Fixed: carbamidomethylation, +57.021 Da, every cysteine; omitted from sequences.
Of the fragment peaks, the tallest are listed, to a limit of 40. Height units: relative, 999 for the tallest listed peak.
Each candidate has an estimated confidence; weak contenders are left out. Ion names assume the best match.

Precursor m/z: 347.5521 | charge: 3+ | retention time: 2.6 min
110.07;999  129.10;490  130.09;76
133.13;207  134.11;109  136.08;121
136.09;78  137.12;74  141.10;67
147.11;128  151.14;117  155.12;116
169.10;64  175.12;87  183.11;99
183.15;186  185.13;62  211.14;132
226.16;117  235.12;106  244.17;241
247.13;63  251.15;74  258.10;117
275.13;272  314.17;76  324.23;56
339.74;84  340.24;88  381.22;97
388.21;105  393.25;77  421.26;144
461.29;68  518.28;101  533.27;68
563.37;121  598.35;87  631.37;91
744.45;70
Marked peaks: H immonium at 110.07 | y1-H2O at 129.10 | y1-NH3 at 130.09 | y1 at 147.11 | b2-NH3 at 183.11 | y2-H2O at 226.16 | y2 at 244.17 | internal PLL at 324.23 | y3 at 381.22 | internal LHH at 388.21 | b4-NH3 at 393.25 | y7 2+ at 421.26 | internal PLLH at 461.29 | y4 at 518.28 | internal PLLHH at 598.35 | y5 at 631.37 | y6 at 744.45
Peptide: KAPLLHHPK
ID confidence: confident, 99%
Elemental formula: C49H81N15O10; Calculated mass: 1039.6291 Da; Error: +5.2 ppm; Protein: Retrotransposon-like protein 1 (RTL1, A6NKG5); Location: 862-870; Species: Homo sapiens; Residues whose order the peaks leave open: K1-A2

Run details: Sample source (organism): Homo sapiens. Experimental condition: strain: SH-SY5Y; material: cells; genotype: tetracycline-inducible TrkA expression, induced; treatment: NGF, unstimulated control (SILAC mix); method: Q Exactive, triple SILAC labelling; extract: whole proteome, fractionated; silac time points: 0, 24, 48 h; fraction: F1. Proteolysis was carried out with trypsin. Fragmentation mode: HCD.